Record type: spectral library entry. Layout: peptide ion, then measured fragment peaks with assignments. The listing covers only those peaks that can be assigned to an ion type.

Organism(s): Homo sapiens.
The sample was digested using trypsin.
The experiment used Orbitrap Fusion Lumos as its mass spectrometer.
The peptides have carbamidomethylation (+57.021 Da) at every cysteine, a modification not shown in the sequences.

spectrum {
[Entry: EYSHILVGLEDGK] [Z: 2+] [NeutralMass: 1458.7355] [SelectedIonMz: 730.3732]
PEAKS
129.1019 ... 100 y1-H2O, 130.0858 ... 25 y1-NH3, 136.0752 ... 66 Imm-Y, 147.1124 ... 53 y1, 204.1340 ... 55 y2, 265.1181 ... 32 a2, 319.1628 ... 30 y3, 499.1962 ... 23 b4-H2O, 517.2015 ... 23 b4, 540.8089 ... 23 y10++,
561.2888 ... 35 y5, 618.3091 ... 60 y6, 630.2879 ... 39 b5, 717.3758 ... 40 y7, 743.3655 ... 29 b6, 830.4612 ... 82 y8, 842.4511 ... 30 b7, 943.5452 ... 42 y9
}
Probability: 99%